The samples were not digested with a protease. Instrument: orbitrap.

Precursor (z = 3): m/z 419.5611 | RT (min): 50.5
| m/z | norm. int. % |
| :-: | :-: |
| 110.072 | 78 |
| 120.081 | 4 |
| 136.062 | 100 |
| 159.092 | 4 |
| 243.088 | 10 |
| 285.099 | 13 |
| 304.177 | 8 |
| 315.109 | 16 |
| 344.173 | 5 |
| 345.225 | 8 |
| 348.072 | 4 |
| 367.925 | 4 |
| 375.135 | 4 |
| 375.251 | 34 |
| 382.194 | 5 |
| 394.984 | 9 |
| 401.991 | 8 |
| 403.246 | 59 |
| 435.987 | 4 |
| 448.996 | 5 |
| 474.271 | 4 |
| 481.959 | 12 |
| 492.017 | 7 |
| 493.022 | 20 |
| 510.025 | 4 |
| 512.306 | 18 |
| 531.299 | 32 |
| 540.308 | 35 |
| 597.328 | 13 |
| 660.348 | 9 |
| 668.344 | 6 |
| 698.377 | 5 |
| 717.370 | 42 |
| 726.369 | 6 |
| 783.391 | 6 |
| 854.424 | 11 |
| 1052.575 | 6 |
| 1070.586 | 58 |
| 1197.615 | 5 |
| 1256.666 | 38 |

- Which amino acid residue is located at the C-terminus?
  The residue is tryptophan (W).

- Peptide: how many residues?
  Number of residues: 10.

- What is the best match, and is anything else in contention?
  * RFVHGEGLRW | 99%

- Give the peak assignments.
  m/z 660.348: y5
m/z 717.370: y6
m/z 854.424: y7
m/z 304.177: b2
m/z 403.246: b3
m/z 540.308: b4
m/z 597.328: b5
m/z 726.369: b6
m/z 783.391: b7
m/z 1052.575: b9
m/z 344.173: y2-NH3
m/z 375.251: a3
m/z 698.377: a6
m/z 1256.666: prec
m/z 110.072: Imm-H
m/z 120.081: Imm-F
m/z 159.092: Imm-W

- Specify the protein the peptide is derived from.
  Translocator protein (TSPO, P30536), residues 24 to 33.

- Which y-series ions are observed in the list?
  y5, y6 and y7.

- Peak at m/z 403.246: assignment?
  That peak, m/z 403.246, is b3: the first 3 residues (RFV), charge 1+.

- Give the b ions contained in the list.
  b2, b3, b4, b5, b6, b7 and b9.